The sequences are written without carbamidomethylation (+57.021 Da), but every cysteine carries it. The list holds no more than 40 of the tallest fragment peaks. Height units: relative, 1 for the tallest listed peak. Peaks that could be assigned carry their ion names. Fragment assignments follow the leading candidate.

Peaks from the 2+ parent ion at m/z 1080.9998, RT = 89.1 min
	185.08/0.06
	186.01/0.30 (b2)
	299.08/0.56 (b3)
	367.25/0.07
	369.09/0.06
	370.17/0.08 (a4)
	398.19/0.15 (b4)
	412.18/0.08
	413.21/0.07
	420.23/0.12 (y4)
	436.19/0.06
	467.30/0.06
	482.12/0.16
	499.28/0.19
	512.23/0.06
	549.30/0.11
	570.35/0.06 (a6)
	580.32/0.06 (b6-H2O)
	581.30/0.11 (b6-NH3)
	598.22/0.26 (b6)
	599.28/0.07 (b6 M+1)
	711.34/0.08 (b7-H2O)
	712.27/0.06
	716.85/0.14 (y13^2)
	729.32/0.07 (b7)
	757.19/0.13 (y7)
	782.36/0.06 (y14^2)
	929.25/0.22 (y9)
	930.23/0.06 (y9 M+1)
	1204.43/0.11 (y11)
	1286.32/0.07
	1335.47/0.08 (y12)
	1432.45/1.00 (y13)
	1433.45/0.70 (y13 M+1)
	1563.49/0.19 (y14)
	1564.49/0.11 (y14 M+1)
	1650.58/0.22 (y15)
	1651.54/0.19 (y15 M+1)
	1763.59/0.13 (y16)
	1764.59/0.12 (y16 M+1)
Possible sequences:
* GQLVLSMPMFQGDSSYSADK	0.99
Modified residues: none; Elemental formula: C93H145N23O32S2; Bond coverage: 11 of 19; Protein: DUF4261 domain-containing protein (HMPREF0389_01159, D6GSS2); Measured neutral mass: 2159.985 Da; Residues the ladder does not order: G1-Q2, F10-Q11, G12-D13, S14-Y16, S17-K20

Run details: The sample originates from Filifactor alocis. Plate-grown cells (FAA, anaerobic, 3 days) suspended in PBS, digested with PreOmics iST kit; nano-LC C18 (EASY-Spray) 110 min gradient, Orbitrap Fusion DDA, HCD ion trap MS/MS; pooled reference sample for Progenesis label-free quantification. Conditions of this sample: material: cells; medium: fastidious anaerobe agar; time: 3 days; extract: tryptic digest (PreOmics iST). Cleavage enzyme: trypsin. Which instrument and fragmentation? Orbitrap Fusion and HCD. Fragment masses are of low resolution, good to about 0.5 m/z.